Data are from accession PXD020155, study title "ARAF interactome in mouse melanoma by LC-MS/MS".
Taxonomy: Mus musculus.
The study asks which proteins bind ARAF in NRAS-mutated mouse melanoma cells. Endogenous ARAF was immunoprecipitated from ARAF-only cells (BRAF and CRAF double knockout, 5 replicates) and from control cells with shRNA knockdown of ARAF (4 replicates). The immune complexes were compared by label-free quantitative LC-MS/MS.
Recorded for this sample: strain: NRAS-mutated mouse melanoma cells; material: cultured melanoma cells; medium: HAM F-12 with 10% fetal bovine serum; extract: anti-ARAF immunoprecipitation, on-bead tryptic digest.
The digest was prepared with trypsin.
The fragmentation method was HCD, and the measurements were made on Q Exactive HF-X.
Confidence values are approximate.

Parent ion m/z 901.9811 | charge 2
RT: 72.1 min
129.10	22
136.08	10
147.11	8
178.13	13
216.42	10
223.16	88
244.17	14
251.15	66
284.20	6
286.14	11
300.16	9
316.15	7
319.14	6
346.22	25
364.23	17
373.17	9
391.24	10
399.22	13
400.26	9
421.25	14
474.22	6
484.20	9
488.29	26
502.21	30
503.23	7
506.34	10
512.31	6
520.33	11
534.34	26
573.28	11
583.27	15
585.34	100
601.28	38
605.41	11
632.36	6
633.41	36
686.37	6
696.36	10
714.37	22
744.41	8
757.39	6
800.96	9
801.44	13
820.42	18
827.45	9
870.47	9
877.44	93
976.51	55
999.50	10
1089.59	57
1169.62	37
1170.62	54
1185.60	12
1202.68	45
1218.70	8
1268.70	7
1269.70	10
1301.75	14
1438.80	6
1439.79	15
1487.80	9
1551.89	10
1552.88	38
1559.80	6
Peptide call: SDIGEVILVGGMTRMPK
Match confidence: almost certain, 99%
Could also be: none found
Monoisotopic mass: 1801.9430 Da
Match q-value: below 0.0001
Protein's organism: Mus musculus
Precursor neutral mass: 1801.948 Da
Residues the ladder does not order: S1-I3, G11-M12, T13-M15
Ions assigned: y1-18 at 129.10, y1 at 147.11, y2 at 244.17, int. DIG at 286.14, int. IGE at 300.16, b3 at 316.15, b4 at 373.17, int. IGEV at 399.22, a5 at 474.22, b5-18 at 484.20, b5 at 502.21, a6 at 573.28, b6-18 at 583.27, b6 at 601.28, y5 at 632.36, a7 at 686.37, b7-18 at 696.36, b7 at 714.37, y14^2 at 744.41, y7 at 820.42, b8 at 827.45, y8 at 877.44, y9 at 976.51, y10 at 1089.59, y11 at 1202.68, y12 at 1301.75, y14 at 1487.80, b15 at 1559.80